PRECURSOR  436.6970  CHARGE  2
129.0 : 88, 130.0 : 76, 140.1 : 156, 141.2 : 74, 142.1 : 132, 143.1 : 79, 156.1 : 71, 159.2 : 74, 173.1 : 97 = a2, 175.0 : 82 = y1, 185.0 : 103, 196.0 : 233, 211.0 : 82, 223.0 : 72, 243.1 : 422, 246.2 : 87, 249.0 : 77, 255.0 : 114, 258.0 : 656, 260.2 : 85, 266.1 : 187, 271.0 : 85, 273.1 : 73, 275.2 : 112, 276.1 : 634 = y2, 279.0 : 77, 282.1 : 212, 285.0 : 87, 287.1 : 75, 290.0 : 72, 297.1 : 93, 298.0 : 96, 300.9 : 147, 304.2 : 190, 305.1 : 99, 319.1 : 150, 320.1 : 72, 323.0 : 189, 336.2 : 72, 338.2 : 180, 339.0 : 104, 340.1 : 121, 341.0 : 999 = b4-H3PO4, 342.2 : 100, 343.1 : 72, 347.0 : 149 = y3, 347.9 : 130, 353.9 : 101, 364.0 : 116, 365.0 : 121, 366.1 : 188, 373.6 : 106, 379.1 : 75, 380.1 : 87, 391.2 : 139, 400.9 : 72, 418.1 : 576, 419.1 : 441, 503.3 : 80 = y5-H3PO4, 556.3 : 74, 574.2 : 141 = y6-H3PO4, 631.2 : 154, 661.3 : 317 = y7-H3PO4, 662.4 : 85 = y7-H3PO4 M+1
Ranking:
#1 ISAS[+79.9663]SATR 0.45
#2 ISASS[+79.9663]ATR 0.40
#3 IS[+79.9663]ASSATR 0.10
Protein: Paxillin (Pxn, Q8VI36) | Protein positions: 257-264

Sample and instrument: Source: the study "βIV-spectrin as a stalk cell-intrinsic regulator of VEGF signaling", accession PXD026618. The sample under study is from Mus musculus. Spectra from Orbitrap Fusion Lumos. MS2 resolution: low (0.5 m/z tolerance).